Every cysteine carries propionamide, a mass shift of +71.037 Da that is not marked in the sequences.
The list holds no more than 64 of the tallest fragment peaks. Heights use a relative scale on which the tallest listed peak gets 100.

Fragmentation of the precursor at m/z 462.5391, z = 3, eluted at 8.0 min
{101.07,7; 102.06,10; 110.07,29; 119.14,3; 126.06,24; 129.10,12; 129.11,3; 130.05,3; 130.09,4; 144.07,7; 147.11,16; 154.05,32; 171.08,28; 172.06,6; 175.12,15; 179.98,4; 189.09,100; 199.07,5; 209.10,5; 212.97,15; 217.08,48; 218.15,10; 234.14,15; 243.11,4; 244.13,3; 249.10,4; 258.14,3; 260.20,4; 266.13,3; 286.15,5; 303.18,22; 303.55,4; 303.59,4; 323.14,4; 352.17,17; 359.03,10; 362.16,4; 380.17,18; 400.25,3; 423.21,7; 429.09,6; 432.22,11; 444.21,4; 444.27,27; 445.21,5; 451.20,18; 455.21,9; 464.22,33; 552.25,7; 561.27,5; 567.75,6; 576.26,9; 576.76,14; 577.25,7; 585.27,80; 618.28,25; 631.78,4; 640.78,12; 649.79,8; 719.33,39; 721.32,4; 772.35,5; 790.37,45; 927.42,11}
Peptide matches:
  SEGGQHATGEEQR, probability 99%
Modifications: none | Monoisotopic mass: 1384.5967 Da | Explained intensity: 61% | Backbone bonds with an ion: 10 of 12 | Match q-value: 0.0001 | Observed mass: 1384.595 Da | Order not shown by the fragments: G3-Q5
What each peak is:
{101.07,7 = Q immonium; 102.06,10 = E immonium; 110.07,29 = H immonium; 119.14,3 = ?; 126.06,24 = ?; 129.10,12 = ?; 129.11,3 = R immonium; 130.05,3 = ?; 130.09,4 = ?; 144.07,7 = ?; 147.11,16 = ?; 154.05,32 = ?; 171.08,28 = ?; 172.06,6 = ?; 175.12,15 = y1; 179.98,4 = ?; 189.09,100 = a2; 199.07,5 = b2-H2O; 209.10,5 = internal-HA; 212.97,15 = ?; 217.08,48 = b2; 218.15,10 = ?; 234.14,15 = ?; 243.11,4 = internal-GGQ; 244.13,3 = ?; 249.10,4 = ?; 258.14,3 = ?; 260.20,4 = ?; 266.13,3 = internal-QH; 286.15,5 = y2-NH3; 303.18,22 = y2; 303.55,4 = ?; 303.59,4 = ?; 323.14,4 = ?; 352.17,17 = ?; 359.03,10 = ?; 362.16,4 = ?; 380.17,18 = internal-GGQH; 400.25,3 = ?; 423.21,7 = ?; 429.09,6 = ?; 432.22,11 = y3; 444.21,4 = ?; 444.27,27 = ?; 445.21,5 = ?; 451.20,18 = ?; 455.21,9 = y8-H2O 2+; 464.22,33 = y8 2+; 552.25,7 = ?; 561.27,5 = y4; 567.75,6 = ?; 576.26,9 = y11-H2O 2+; 576.76,14 = ?; 577.25,7 = ?; 585.27,80 = y11 2+; 618.28,25 = y5; 631.78,4 = ?; 640.78,12 = y12-H2O 2+; 649.79,8 = y12 2+; 719.33,39 = y6; 721.32,4 = ?; 772.35,5 = ?; 790.37,45 = y7; 927.42,11 = y8}

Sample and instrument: Sample species: Bos taurus. Conditions of this sample: strain: German Holstein; material: kidney cortex and medulla; medium: total mixed ration, 15% crude protein. The peptides result from digestion with trypsin. Instrument: Q Exactive HF.